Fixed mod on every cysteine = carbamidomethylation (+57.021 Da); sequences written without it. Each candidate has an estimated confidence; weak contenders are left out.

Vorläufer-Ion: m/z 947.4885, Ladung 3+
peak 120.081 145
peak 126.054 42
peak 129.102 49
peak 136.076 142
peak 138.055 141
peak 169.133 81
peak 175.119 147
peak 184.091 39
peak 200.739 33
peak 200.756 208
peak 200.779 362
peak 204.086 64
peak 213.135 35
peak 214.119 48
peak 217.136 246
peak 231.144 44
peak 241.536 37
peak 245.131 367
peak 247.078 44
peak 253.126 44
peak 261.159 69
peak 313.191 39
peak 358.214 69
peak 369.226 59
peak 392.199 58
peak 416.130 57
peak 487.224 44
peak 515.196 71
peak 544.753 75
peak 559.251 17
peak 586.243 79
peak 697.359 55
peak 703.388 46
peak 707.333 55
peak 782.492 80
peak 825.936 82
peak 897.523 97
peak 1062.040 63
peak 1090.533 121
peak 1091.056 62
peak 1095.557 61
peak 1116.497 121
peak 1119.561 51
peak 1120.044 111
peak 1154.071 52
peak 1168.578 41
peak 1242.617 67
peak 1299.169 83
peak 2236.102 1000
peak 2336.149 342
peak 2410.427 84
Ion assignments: y1 +R = 175.12, y6 = 782.49, y7 +D = 897.52, y15 2+ = 825.94, y19 2+ = 1062.04, y20 2+ +G = 1090.53, y22 +VG = 2336.15, y22 2+ = 1168.58, b2 +IM = 245.13, b3 +L = 358.21, a2 = 217.14, int. VGG = 214.12, int. MLF = 392.20, F immonium = 120.08
Candidate peptides: {"IMLFVGGPCSQGPGQVVTDDLRQPIR": "90%"}
Monoisotopic mass: 2839.4473 Da | Precursor mass error: -1.3 ppm | Intensity explained: 34% | Backbone bonds with an ion: 9 of 25 | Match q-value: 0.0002 | Protein: Protein transport protein SEC23 (408983, A0A7M7R4Z8) | Location: 289-314 | Species: Apis mellifera | Measured neutral mass: 2839.444 Da | Order not fixed by the main ion series: I1-M2, V5-G6, P8-Q11, G12-D19, L21-I25

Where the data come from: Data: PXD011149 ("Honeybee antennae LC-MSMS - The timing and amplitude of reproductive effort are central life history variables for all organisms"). Sample from Apis mellifera. Cleavage enzyme: trypsin. Spectrometer: Q Exactive.